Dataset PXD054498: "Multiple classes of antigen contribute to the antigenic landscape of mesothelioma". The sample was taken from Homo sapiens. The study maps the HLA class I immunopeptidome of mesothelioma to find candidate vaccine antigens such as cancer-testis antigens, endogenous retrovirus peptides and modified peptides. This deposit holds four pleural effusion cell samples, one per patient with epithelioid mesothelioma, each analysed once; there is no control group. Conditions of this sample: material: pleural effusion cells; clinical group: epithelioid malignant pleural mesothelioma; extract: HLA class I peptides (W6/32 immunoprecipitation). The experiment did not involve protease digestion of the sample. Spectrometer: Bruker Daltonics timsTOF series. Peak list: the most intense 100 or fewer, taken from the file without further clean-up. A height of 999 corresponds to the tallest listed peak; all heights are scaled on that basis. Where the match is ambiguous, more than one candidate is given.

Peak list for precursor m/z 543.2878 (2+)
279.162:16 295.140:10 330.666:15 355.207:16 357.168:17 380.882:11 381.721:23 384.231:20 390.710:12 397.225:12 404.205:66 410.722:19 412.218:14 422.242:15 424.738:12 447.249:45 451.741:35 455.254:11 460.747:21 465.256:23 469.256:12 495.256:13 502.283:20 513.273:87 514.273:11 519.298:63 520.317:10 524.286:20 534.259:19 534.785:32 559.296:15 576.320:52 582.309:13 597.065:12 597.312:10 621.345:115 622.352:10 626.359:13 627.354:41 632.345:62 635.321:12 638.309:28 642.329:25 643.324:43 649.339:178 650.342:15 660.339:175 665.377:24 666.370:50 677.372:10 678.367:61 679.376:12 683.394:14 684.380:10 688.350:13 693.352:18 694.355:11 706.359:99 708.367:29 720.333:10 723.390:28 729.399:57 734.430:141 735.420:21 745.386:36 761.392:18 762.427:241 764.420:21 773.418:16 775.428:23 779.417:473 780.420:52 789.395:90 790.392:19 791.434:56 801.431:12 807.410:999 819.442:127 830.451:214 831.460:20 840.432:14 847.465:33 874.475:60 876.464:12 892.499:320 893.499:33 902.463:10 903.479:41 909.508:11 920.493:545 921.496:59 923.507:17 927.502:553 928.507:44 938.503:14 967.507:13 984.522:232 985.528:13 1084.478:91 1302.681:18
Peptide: TGPTRFFLF
Posterior probability: 99%
Competing matches: none
Molecular formula: C54H76N12O12
Calculated mass: 1084.5706 Da
Precursor mass error: -8.8 ppm
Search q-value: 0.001
Protein's organism: Homo sapiens
Observed mass: 1084.561 Da
Residues whose order the peaks leave open: none
Annotated peaks: 279.162 is y2 +LF, 729.399 is y5 +RFF, 830.451 is y6 +T, 927.502 is y7 +P, 984.522 is y8 +G, 357.168 is b4, 513.273 is b5 +R, 660.339 is b6 +F, 330.666 is b6 2+, 807.410 is b7 +F, 404.205 is b7 2+, 920.493 is b8 +L, 460.747 is b8 2+, 909.508 is y7-H2O, 455.254 is y7-H2O 2+, 967.507 is y8-NH3, 495.256 is b5-H2O, 642.329 is b6-H2O, 643.324 is b6-NH3, 789.395 is b7-H2O, 902.463 is b8-H2O, 903.479 is b8-NH3, 451.741 is b8-H2O 2+, 632.345 is a6, 779.417 is a7, 892.499 is a8, 534.785 is precursor-NH3 2+, 295.140 is internal FF, 355.207 is internal PTR, 649.339 is internal PTRFF, 762.427 is internal PTRFFL, 514.273 is b5 isotope, 650.342 is internal PTRFF isotope, 780.420 is a7 isotope, 790.392 is b7-H2O isotope, 831.460 is y6 isotope, 893.499 is a8 isotope, 921.496 is b8 isotope, 928.507 is y7 isotope, 985.528 is y8 isotope